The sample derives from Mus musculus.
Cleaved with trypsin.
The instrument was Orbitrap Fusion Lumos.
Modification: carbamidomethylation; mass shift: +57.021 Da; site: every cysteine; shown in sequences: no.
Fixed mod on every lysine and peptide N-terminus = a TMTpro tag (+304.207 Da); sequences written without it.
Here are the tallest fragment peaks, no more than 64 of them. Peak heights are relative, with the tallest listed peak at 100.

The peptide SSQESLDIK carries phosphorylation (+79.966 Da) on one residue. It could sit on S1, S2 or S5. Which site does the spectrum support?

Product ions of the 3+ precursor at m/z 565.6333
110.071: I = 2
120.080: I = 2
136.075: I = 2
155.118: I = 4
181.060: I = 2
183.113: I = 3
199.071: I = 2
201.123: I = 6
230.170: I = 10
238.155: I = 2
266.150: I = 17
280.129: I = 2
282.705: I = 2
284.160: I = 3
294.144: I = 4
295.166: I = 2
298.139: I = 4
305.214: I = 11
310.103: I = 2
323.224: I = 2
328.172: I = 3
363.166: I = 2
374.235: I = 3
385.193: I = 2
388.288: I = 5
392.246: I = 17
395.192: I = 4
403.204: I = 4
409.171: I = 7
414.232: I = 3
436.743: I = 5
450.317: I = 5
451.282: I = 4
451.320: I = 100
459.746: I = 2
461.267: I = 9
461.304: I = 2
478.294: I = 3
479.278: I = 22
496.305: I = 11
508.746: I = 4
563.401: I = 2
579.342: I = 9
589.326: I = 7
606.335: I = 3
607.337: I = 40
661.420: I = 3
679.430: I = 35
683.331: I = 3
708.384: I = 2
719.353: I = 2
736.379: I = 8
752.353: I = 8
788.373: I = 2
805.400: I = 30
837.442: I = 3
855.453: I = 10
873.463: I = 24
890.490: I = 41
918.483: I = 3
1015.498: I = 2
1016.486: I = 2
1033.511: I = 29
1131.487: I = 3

Placement on S5 fits b(2) at 479.278, b(3) at 607.337 and b(4) at 736.379; placement on S2 does not. It is S5, and not S1, that fits b(1) at 392.246, b(2) at 479.278 and b(3) at 607.337. It sits on S5: SSQES[+79.9663]LDIK.

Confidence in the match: 99%
Peak identities:
mz,ion
282.705,y(2)^2+
305.214,intact tag
392.246,b(1)
451.282,a(2)
451.320,y(1)
461.267,b(2)-H2O
479.278,b(2)
579.342,a(3)
589.326,b(3)-H2O
607.337,b(3)
661.420,y(3)-H2O
679.430,y(3)
708.384,a(4)
719.353,b(4)-NH3
736.379,b(4)
805.400,b(5)-H3PO4
918.483,b(6)-H3PO4
1033.511,b(7)-H3PO4
1131.487,b(7)